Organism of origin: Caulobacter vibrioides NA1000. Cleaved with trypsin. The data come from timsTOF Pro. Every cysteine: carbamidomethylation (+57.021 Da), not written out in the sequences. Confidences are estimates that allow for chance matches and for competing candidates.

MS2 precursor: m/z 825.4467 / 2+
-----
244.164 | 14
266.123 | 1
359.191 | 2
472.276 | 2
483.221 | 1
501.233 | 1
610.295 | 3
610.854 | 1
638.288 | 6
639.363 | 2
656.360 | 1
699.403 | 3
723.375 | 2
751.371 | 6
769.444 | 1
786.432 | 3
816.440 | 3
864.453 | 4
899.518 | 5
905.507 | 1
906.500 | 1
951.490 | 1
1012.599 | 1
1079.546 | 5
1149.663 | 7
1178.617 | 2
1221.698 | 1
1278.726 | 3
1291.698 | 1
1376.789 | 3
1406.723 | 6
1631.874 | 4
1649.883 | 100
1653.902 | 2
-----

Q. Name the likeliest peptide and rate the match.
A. GSEVGAHILSGAVIDPK, secure, 99%

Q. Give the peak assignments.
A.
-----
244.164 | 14 y2
266.123 | 1 GAH internal
359.191 | 2 y3
472.276 | 2 y4
483.221 | 1 b6-H2O
501.233 | 1 b6
610.295 | 3 a7
610.854 | 1 y12++
638.288 | 6 b7
639.363 | 2 y13++
656.360 | 1 ?
699.403 | 3 y7
723.375 | 2 a8
751.371 | 6 b8
769.444 | 1 ?
786.432 | 3 y8
816.440 | 3 precursor-H2O++
864.453 | 4 b9
899.518 | 5 y9
905.507 | 1 ?
906.500 | 1 ?
951.490 | 1 b10
1012.599 | 1 y10
1079.546 | 5 b12
1149.663 | 7 y11
1178.617 | 2 b13
1221.698 | 1 ?
1278.726 | 3 ?
1291.698 | 1 b14
1376.789 | 3 y14
1406.723 | 6 b15
1631.874 | 4 ?
1649.883 | 100 precursor
1653.902 | 2 ?
-----